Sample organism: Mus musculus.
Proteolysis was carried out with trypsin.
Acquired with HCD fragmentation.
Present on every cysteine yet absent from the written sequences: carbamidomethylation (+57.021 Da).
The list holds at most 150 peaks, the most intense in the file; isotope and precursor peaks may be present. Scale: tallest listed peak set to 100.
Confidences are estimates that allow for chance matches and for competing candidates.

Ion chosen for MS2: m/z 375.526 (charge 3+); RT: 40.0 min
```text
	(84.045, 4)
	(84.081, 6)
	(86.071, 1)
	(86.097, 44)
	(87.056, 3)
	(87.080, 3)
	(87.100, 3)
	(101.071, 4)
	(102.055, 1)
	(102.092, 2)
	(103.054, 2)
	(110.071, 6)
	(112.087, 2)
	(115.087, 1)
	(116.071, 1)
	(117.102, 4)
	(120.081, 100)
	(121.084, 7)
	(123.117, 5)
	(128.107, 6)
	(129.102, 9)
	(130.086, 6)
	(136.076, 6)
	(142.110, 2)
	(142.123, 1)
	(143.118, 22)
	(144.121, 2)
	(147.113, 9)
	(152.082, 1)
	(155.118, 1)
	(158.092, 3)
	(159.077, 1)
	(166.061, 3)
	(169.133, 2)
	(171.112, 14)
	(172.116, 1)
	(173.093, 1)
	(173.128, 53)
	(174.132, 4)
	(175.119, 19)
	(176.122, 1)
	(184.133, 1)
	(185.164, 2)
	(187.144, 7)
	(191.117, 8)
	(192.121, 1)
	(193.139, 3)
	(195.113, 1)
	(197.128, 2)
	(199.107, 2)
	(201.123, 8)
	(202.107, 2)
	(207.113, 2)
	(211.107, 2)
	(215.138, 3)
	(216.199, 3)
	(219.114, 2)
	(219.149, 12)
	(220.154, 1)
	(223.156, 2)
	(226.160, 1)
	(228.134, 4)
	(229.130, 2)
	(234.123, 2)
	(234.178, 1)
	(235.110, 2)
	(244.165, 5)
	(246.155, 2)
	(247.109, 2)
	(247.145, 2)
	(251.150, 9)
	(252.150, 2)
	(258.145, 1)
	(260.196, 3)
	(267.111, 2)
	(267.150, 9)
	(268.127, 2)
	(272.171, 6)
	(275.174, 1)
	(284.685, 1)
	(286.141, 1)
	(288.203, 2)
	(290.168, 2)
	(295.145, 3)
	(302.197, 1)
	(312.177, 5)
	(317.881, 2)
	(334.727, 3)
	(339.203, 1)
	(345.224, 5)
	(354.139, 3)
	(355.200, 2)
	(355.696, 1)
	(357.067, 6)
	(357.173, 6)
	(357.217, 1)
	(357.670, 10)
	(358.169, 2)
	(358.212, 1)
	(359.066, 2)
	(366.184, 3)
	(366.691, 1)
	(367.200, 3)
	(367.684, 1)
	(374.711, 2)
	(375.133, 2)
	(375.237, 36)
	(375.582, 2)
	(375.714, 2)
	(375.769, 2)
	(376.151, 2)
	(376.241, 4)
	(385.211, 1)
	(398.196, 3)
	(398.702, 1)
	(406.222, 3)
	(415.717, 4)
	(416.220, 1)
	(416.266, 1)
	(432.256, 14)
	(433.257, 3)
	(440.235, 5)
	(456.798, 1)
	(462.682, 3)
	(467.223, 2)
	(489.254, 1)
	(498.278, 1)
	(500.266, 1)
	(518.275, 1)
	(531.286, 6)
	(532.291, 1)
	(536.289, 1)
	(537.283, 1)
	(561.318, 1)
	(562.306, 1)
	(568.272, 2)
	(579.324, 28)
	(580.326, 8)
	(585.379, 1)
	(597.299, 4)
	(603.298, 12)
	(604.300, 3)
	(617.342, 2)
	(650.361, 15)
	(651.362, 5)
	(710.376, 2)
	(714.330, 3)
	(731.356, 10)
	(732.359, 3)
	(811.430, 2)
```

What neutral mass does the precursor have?
By the relation M = (m/z − 1.00728) × 3, M is 1123.556 Da.

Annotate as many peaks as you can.
y1 +R at 175.119; y2 +H at 312.177; y3 +Q at 440.235; y4 +Y at 603.298; y5 +Q at 731.356; y5++ at 366.184; y6++ +V at 415.717; y7++ +F at 489.254; b2 +FF at 295.145; y1-NH3 at 158.092; y5-NH3 at 714.330; y5-NH3++ at 357.670; a2 at 267.150; immonium Q-NH3 at 84.045; immonium Q at 101.071; immonium H at 110.071; immonium R-NH3 at 112.087; immonium F at 120.081; immonium Y at 136.076; immonium F isotope at 121.084; y1 isotope at 176.122; y5-NH3++ isotope at 358.169; y6++ isotope at 416.220; y4 isotope at 604.300; y5 isotope at 732.359

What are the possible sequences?
FFVQYQHR, almost certain

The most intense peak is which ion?
It is immonium F at m/z 120.081: the immonium ion of phenylalanine.

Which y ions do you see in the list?
y1, y2, y3, y4, y5, y6 and y7.

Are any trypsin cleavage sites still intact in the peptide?
None present.

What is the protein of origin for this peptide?
Galectin-9 (Lgals9, O08573), residues 117 to 124.